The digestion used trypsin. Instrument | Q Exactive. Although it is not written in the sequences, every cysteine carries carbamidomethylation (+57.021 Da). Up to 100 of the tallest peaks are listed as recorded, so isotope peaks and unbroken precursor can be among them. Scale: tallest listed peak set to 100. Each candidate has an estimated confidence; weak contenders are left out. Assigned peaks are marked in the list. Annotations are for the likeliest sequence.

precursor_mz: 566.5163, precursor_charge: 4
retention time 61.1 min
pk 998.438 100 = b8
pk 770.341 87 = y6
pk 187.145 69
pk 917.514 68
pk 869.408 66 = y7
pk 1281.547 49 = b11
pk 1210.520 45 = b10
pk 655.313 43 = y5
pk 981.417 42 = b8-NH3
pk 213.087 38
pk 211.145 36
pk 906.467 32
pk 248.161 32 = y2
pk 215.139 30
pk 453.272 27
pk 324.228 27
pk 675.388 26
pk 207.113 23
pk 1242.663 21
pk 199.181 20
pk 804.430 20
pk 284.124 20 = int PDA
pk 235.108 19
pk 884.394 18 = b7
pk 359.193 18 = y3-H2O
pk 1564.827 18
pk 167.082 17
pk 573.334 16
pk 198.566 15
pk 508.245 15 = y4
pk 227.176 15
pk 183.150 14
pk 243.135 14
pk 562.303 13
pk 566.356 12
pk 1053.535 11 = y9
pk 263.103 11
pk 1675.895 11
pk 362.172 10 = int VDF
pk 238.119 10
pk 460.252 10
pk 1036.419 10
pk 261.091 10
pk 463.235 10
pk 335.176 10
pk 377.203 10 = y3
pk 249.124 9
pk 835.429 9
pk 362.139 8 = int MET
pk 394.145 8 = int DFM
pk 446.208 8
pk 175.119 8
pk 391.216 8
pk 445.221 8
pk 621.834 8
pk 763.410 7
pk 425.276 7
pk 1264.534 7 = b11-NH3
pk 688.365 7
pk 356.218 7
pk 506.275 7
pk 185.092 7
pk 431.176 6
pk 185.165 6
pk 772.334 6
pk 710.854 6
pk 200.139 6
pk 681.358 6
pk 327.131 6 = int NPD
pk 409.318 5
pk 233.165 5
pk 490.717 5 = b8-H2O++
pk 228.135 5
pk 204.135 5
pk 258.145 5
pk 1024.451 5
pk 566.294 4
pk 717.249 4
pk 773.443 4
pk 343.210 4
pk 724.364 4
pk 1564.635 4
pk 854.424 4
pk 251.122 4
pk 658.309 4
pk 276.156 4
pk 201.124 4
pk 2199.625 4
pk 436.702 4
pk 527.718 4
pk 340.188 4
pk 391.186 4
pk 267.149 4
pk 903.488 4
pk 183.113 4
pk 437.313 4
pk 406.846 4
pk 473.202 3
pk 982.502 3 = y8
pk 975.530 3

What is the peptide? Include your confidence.
HKEDCTLNPDALVDFMETK 0.99
Likely co-fragmented peptide: TILELVQMGK (2+, m/z 566.33): 204.135 -> y2; 215.139 -> b2; 335.176 -> y3; 463.235 -> y4; 562.303 -> y5; 675.388 -> y6; 804.430 -> y7; 917.514 -> y8